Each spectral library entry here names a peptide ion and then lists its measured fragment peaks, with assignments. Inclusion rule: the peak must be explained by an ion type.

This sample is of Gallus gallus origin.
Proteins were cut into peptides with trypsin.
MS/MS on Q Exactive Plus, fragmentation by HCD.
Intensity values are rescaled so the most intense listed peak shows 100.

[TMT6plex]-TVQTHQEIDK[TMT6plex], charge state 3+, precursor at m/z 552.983
101.071 11 imm(Q)
102.055 3 imm(E)
110.072 100 imm(H)
230.170 35 whole tag
258.109 4 QE internal
266.125 4 HQ internal
303.223 3 a1
331.218 8 b1
376.275 39 y1
389.723 5 b5-H2O 2+
398.730 16 b5 2+
422.242 10 y5-H2O 2+
430.287 14 b2
453.751 3 b6-H2O 2+
462.758 22 b6 2+
491.303 36 y2
499.777 5 y6 2+
518.767 4 b7-NH3 2+
527.281 16 b7 2+
530.354 3 a3
546.977 5 p-H2O 3+
547.306 17 p-NH3 3+
558.345 34 b3
604.386 30 y3
631.395 6 a4
641.388 12 b4-H2O
642.372 3 b4-NH3
659.392 42 b4
715.417 4 y4-H2O
733.429 28 y4
796.451 10 b5
843.474 4 y5-H2O
844.460 8 y5-NH3
861.486 15 y5
Confidence: 0.99

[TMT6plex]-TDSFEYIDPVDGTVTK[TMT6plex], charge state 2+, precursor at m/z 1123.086
230.169 52 whole tag
303.222 6 a1
312.153 4 DPV internal
331.217 12 b1
376.274 36 y1
446.243 58 b2
477.321 42 y2
505.282 5 a3
533.274 19 b3
576.391 14 y3
652.346 13 a4
662.334 3 b4-H2O
677.437 7 y4
680.343 16 b4
716.443 4 y5-H2O
734.458 79 y5
781.389 13 a5
809.384 59 b5
849.483 18 y6
944.453 13 a6
948.553 3 y7
972.446 45 b6
1027.590 6 y8-H2O
1045.604 100 y8
1057.542 4 a7
1085.532 21 b7
1114.075 8 p-H2O 2+
1114.579 14 p-H2O 2+ isotope
1142.614 3 y9-H2O
1160.630 19 y9
1182.549 6 b8-H2O
1200.557 95 b8
1273.710 6 y10
1396.673 4 b10
1436.775 6 y11
1511.700 12 b11
1565.816 3 y12
1799.903 2 y14
1800.915 3 y14 isotope
Confidence: 0.99

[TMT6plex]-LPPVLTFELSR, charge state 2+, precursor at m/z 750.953
120.080 13 imm(F)
169.133 5 PV-CO internal
175.118 9 y1
197.128 9 PV internal
230.169 100 whole tag
262.149 3 y2
294.181 5 PPV internal
315.257 48 a1
343.253 74 b1
375.233 9 y3
531.301 6 y9 2+
579.825 27 y10 2+
865.467 13 y7
964.549 7 y8
1061.587 18 y9
1141.619 6 y10-NH3
1158.646 97 y10
Confidence: 0.99

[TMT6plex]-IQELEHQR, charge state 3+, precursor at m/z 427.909
101.071 11 imm(Q)
102.055 71 imm(E)
110.071 79 imm(H)
112.087 9 imm(R-NH3)
158.092 16 y1-NH3
175.119 70 y1
220.622 37 y3 2+
230.171 74 whole tag
249.098 8 EH-H2O internal
266.126 7 HQ internal
267.109 12 EH internal
276.138 7 y4-H2O 2+
286.149 16 y2-NH3
303.177 50 y2
315.257 24 a1
343.254 59 b1
423.213 7 y3-NH3
440.236 76 y3
461.719 8 y7-NH3 2+
471.312 75 b2
551.268 25 y4-H2O
569.279 60 y4
572.358 26 a3
600.355 100 b3
682.360 21 y5
713.437 12 b4
842.473 17 b5
Confidence: 0.99